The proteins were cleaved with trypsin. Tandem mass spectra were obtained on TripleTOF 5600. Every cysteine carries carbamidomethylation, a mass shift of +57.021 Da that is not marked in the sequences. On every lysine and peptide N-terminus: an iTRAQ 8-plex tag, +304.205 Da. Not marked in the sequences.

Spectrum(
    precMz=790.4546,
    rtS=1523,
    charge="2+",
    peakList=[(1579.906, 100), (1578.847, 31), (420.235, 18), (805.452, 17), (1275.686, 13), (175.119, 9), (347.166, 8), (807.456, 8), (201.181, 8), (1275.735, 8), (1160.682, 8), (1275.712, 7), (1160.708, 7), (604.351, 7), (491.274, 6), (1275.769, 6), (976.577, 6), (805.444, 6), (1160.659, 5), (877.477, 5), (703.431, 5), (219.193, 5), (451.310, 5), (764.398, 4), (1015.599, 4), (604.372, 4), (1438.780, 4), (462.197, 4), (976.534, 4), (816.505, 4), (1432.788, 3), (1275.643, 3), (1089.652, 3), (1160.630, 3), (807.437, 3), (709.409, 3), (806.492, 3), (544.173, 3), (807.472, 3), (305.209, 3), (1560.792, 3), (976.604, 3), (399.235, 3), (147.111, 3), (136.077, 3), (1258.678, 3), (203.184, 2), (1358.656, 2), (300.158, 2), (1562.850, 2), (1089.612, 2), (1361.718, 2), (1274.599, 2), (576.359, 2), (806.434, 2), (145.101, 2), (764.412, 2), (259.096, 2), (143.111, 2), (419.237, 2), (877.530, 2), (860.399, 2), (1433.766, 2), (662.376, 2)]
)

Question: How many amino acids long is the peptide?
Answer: Its length is 11 residues.

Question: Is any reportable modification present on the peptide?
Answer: None to report.

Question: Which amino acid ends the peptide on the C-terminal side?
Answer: R (arginine).

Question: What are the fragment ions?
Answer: 175.119 (y1), 764.398 (y6), 877.477 (y7), 976.534 (y8), 1089.652 (y9), 1160.682 (y10), 420.235 (b1), 491.274 (b2), 604.351 (b3), 703.431 (b4), 816.505 (b5), 399.235 (y3-NH3), 576.359 (a3), 1579.906 (prec), 136.077 (imm Y), 305.209 (tag ion)

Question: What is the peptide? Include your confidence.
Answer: DAIVLGYQLQR
Confidence: confident, 99%